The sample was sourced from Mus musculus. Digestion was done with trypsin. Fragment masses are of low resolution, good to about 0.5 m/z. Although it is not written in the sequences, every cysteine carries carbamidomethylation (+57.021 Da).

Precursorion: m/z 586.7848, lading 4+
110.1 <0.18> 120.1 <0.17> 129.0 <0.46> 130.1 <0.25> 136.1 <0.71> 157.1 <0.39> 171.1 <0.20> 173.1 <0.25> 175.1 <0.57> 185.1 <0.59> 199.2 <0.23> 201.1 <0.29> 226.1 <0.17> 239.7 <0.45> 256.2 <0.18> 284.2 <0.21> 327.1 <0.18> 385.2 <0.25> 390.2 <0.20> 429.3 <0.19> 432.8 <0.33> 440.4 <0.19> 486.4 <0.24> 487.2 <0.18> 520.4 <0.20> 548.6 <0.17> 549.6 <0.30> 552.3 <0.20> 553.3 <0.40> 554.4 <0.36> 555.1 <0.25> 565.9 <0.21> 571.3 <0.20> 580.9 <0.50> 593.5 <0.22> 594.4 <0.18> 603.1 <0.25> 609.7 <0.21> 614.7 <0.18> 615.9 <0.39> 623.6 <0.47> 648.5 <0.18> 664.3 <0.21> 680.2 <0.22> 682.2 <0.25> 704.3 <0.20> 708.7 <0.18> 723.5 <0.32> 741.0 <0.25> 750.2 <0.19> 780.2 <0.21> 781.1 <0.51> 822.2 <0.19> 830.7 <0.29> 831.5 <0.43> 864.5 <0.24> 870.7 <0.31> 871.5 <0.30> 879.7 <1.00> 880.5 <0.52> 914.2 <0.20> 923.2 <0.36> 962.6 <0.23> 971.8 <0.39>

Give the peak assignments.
[(175.1, "y1 +R"), (239.7, "y3^2+ +FR"), (593.5, "y4 +D"), (864.5, "y7 +GVD"), (432.8, "y7^2+"), (623.6, "y10^2+ +HED"), (680.2, "y11^2+ +L"), (723.5, "y12^2+ +S"), (780.2, "y13^2+ +N"), (830.7, "y14^2+ +T"), (879.7, "y15^2+ +P"), (923.2, "y16^2+ +S"), (615.9, "y16^3+"), (971.8, "y17^2+ +P"), (201.1, "b2 +LS"), (741.0, "b14^2+"), (157.1, "y1-18"), (284.2, "b3-18"), (385.2, "b4-18"), (173.1, "a2"), (110.1, "H immonium"), (120.1, "F immonium")]

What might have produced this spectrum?
LSTTPSPTNSLHEDGVDDFRR
Chance of being right: 0.99

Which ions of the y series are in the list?
y1, y3, y4, y7, y10, y11, y12, y13, y14, y15, y16 and y17.